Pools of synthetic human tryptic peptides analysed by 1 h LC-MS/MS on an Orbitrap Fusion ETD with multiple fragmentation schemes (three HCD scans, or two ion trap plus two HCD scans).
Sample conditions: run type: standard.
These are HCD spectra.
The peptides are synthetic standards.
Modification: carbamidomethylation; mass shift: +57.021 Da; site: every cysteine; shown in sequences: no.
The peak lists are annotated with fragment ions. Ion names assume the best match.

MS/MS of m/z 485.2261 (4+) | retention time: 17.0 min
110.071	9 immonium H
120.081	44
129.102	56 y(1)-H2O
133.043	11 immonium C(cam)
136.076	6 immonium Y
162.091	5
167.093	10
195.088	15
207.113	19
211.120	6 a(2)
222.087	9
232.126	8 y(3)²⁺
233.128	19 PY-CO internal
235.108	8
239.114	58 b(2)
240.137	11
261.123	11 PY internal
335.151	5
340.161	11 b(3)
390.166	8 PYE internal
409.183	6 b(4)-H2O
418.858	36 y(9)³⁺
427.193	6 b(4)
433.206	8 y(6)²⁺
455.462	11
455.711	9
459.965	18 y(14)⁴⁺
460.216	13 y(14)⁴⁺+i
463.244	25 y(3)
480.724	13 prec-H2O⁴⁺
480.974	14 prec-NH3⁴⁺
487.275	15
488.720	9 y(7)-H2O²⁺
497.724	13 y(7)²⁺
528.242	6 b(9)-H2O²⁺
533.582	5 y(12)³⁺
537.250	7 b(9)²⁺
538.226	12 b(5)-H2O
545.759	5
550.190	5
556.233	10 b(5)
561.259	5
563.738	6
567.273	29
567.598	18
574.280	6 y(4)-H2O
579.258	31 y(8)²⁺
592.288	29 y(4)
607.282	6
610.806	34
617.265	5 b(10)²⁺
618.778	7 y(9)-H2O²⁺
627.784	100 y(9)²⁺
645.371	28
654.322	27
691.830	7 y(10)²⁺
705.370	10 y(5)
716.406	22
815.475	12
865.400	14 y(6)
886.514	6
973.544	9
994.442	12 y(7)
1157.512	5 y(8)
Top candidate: THTSEKPYECLECRK, confident
Modifications: only the fixed ones; Calculated monoisotopic mass: 1936.8771 Da; Precursor error: -0.9 ppm; Bond coverage: 12 of 14; Order not fixed by the main ion series: C13-K15